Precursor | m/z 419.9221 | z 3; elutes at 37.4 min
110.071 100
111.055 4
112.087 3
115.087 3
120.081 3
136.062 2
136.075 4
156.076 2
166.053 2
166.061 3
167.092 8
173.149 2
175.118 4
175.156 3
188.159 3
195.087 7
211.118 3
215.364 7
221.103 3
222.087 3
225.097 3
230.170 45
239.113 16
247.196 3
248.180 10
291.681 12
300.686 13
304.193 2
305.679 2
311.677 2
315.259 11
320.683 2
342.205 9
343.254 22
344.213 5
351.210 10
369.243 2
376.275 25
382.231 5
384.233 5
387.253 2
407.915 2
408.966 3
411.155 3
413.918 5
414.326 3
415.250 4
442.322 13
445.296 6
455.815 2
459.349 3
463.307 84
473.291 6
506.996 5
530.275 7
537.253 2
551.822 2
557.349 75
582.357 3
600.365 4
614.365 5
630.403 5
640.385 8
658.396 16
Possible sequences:
- (+229.16)-LVDTHSK(+229.16), probability 0.99
Mods: a TMT 6/10/11-plex tag on the N-terminus and a TMT 6/10/11-plex tag on K7
Calculated mass: 1256.7494 Da
Precursor mass error: -3.9 ppm
Explained intensity: 77%
Bond coverage: 6 of 6
Protein match: Vimentin (VIM, P08670)
Taxon: Homo sapiens
Observed mass: 1256.744 Da
Order not fixed by the main ion series: none
Assignments: 110.071 = imm. H, 211.118 = int TH-CO, 221.103 = int TH-H2O, 225.097 = int HS, 230.170 = intact tag, 239.113 = int TH, 291.681 = y3-H2O++, 300.686 = y3++, 315.259 = a1, 342.205 = y4-H2O++, 343.254 = b1, 351.210 = y4++, 376.275 = y1, 413.918 = parent-H2O+++, 414.326 = a2, 442.322 = b2, 445.296 = y2-H2O, 463.307 = y2, 557.349 = b3, 582.357 = y3-H2O, 600.365 = y3, 630.403 = a4, 640.385 = b4-H2O, 658.396 = b4

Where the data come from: The specimen is from Homo sapiens. Experimental condition: strain: IPC-298; material: melanoma cells. Digestion: trypsin. Acquisition details: instrument Orbitrap Exploris 480, fragmentation HCD.